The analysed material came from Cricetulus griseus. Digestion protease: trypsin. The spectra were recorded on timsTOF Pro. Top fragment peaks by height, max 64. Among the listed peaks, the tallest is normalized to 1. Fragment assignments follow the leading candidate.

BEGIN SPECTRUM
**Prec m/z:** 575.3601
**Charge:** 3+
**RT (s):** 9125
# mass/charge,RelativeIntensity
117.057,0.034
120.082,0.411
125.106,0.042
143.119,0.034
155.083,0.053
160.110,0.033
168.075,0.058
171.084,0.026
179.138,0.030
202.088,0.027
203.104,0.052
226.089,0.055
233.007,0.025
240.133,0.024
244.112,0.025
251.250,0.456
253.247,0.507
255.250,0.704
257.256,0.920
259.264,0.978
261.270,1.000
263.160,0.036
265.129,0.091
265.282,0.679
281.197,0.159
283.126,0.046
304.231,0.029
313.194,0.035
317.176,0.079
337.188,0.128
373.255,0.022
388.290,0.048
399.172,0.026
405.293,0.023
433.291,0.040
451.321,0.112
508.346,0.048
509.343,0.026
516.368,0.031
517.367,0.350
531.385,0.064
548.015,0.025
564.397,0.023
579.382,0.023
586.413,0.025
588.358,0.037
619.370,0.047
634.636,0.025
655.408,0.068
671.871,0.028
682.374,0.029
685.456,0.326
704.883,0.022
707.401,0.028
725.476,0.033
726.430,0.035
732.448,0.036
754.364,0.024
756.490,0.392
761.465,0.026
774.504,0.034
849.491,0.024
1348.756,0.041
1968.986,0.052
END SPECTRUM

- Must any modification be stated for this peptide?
  Yes, modified as follows: a TMTpro tag on the N-terminus and a TMTpro tag on K11.

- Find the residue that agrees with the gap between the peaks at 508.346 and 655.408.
  Observed 147.062, residue mass 147.068, matched to phenylalanine (F).

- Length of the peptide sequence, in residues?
  Residues: 11.

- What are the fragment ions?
  451.321 y1 +K[+304.2071], 508.346 y2 +G, 655.408 y3 +F, 517.367 b2 +[+304.2071]-VI, 685.456 b4 +PA, 756.490 b5 +A, 120.082 imm(F)

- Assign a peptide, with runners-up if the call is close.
  [+304.2071]-VIPAALEAFGK[+304.2071]
Posterior probability: 0.98

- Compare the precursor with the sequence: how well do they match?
  Against the calculated m/z of 575.3583, the error is +3.2 ppm.